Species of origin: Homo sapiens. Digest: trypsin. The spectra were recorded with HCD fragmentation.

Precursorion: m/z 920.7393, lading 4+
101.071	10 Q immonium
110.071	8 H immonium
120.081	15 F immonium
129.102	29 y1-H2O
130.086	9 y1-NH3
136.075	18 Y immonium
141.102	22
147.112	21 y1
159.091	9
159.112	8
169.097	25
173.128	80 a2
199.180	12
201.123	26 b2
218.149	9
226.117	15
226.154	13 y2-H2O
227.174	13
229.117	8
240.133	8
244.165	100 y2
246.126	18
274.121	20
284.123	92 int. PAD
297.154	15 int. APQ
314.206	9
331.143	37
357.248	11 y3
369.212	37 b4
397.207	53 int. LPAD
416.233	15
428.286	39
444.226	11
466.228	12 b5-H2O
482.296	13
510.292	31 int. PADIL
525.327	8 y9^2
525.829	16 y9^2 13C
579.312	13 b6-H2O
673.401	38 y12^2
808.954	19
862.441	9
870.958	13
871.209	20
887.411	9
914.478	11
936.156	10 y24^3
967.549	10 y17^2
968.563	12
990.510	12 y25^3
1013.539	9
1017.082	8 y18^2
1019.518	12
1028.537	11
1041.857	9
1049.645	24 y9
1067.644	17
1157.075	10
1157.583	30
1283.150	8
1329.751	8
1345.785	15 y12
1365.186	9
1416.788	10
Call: SLPADILYEDQQC[Carbamidomethyl]LVFRDVAPQAPVHFLVIPK as its M+1 isotope (90%)
Chemical formula: C170H264N42O47S | Theoretical neutral mass: 3677.9280 Da | Intensity explained: 59% | Cleavages seen: 11 of 31 | From protein: Adenosine 5'-monophosphoramidase HINT2 (HINT2, Q9BX68) | Residues: 63-94 | Protein's organism: Homo sapiens | Measured neutral mass: 3678.928 Da (M+1 peak) | Order taken from the database: S1-L2, P3-A4, D5-L7, E9-L14, F16-A20, P21-A23, P24-V29